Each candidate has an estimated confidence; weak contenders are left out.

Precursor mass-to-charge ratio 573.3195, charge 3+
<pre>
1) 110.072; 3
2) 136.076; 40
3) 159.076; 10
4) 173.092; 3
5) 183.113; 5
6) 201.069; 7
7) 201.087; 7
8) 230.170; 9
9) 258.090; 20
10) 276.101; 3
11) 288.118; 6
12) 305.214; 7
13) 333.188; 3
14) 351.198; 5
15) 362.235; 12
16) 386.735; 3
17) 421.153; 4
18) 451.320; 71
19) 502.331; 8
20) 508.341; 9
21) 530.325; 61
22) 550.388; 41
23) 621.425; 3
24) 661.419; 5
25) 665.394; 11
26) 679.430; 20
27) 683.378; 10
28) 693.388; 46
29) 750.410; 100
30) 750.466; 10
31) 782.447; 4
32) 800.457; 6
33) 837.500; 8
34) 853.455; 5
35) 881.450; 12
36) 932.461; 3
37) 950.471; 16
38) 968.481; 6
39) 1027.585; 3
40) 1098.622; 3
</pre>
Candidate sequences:
1) [TMTpro]-GPAYGMSAEVK[TMTpro]: 99%
Mods: a TMTpro tag on the N-terminus and a TMTpro tag on K11
Chemical formula: C64[13C]14H126N14[15N]4O22S
Precursor error: +0.0 ppm
Matched intensity: 87%
Backbone bonds with an ion: 9 of 10
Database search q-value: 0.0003
Protein match: Calponin (CNN1, A0A9F2NI02)
Position in protein: 9-19
Species: Python bivittatus
Neutral mass: 1716.937 Da
What each peak is: 136.08 imm Y; 159.08 internal SA; 173.09 internal AE-CO; 201.09 internal AE; 258.09 internal GMS-H2O; 276.10 internal GMS; 288.12 internal SAE; 305.21 whole tag; 362.24 b1; 451.32 y1; 502.33 a3; 530.33 b3; 550.39 y2; 661.42 y3-H2O; 665.39 a4; 679.43 y3; 693.39 b4; 750.41 b5; 750.47 y4; 837.50 y5; 853.46 a6; 881.45 b6; 950.47 b7-H2O; 968.48 b7

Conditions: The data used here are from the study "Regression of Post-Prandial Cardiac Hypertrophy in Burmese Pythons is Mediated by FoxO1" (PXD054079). The analysed material came from Python bivittatus. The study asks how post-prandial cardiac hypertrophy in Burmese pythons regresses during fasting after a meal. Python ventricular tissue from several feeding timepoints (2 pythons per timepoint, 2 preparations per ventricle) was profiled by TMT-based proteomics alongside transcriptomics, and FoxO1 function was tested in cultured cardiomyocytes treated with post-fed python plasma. The sample: material: heart ventricle tissue; mixed: pooled feeding timepoints (TMT multiplex). Protease for the digest: trypsin. Instrument for these spectra: Q Exactive HF-X. Peaks come from MaxQuant's processed lists, in which most multiply charged fragments are given as 1+.